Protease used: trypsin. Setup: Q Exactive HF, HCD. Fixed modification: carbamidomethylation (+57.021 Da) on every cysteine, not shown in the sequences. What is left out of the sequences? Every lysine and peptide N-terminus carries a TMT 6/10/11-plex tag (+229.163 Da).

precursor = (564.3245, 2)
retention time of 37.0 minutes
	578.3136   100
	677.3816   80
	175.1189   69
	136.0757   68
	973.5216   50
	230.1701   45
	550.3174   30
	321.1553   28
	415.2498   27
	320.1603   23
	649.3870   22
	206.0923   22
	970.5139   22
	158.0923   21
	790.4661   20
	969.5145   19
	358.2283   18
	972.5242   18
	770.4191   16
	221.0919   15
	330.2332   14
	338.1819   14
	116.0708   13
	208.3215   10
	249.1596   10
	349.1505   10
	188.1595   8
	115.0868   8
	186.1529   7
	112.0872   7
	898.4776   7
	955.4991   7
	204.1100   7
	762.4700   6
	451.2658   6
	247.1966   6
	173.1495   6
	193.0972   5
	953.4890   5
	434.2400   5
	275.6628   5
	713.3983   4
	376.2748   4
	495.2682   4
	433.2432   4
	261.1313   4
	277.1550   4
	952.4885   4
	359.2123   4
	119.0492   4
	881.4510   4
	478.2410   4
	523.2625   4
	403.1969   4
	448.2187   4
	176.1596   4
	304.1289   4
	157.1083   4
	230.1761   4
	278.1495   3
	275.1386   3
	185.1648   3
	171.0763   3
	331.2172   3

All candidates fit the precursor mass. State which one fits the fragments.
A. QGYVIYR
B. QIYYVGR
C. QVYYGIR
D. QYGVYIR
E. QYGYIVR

A. Matched b and y ion counts: 10 for A, 3 for B, 3 for C, 6 for D and 4 for E.

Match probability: 0.99
Explained peaks: 112.0872: immonium R-17; 136.0757: immonium Y; 157.1083: y1-18; 158.0923: y1-17; 175.1189: y1; 193.0972: GY-28 internal; 221.0919: GY internal; 230.1701: cleaved tag; 249.1596: IY-28 internal; 277.1550: IY internal; 320.1603: GYV internal; 321.1553: y2-17; 330.2332: a1; 338.1819: y2; 358.2283: b1; 415.2498: b2; 433.2432: GYVI internal; 434.2400: y3-17; 451.2658: y3; 550.3174: a3; 578.3136: b3; 649.3870: a4; 677.3816: b4; 713.3983: y5; 762.4700: a5; 770.4191: y6; 790.4661: b5